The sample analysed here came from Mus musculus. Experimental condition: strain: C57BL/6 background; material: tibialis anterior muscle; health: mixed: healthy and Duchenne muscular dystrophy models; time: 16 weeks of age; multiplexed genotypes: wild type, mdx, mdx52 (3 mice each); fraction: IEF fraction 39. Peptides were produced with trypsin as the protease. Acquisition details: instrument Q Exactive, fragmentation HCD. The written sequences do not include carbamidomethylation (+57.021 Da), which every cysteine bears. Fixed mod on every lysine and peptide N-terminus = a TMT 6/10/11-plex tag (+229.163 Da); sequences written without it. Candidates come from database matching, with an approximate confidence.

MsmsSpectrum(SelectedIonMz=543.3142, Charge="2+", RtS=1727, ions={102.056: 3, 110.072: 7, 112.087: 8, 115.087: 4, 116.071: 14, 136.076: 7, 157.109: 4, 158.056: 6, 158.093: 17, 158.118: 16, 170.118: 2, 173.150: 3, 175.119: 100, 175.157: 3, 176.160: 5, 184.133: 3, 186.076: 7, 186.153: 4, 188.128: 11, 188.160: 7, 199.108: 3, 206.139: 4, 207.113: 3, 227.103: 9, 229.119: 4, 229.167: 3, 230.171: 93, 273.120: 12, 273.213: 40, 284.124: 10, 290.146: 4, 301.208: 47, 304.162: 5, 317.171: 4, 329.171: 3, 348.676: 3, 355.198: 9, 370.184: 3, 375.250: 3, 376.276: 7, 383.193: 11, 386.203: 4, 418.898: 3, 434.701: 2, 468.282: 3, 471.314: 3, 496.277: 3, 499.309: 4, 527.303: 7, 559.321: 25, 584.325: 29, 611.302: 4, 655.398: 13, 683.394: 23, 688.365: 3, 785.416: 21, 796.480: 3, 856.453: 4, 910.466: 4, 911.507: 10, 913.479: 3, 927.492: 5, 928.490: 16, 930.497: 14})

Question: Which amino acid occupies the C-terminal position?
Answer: R (arginine).

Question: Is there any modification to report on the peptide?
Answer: No, there is none to report.

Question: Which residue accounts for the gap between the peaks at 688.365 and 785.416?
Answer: The interval measures 97.051 and matches proline (P), residue mass 97.053.

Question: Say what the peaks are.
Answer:
- y1+ +R, 175.12
- y2+ +D, 290.15
- y5+ +GVI, 559.32
- y6+ +E, 688.37
- y7+ +P, 785.42
- b1+ +A, 301.21
- b3+ +PE, 527.30
- b4+ +G, 584.33
- b5+ +V, 683.39
- b6+ +I, 796.48
- b7+ +D, 911.51
- y1-H2O+, 157.11
- y1-NH3+, 158.09
- y2-NH3+, 273.12
- y3-NH3+, 386.20
- a1+, 273.21
- a3+, 499.31
- a5+, 655.40
- int(PE-CO), 199.11
- int(PE), 227.10
- int(ID), 229.12
- int(PEG), 284.12
- int(PEGV), 383.19
- int(PEGVI), 496.28
- int(PEGVID), 611.30
- E immonium, 102.06
- R-NH3 immonium, 112.09
- cleaved tag, 230.17

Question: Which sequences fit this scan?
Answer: APEGVIDR [99%]

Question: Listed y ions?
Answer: y1, y2, y5, y6 and y7.

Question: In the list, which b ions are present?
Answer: b1, b3, b4, b5, b6 and b7.

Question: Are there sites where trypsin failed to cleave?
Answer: Zero missed sites.

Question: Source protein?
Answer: Sarcoplasmic/endoplasmic reticulum calcium ATPase 1 (Atp2a1, Q8R429), residues 517 to 524 (shared; other genes: 1).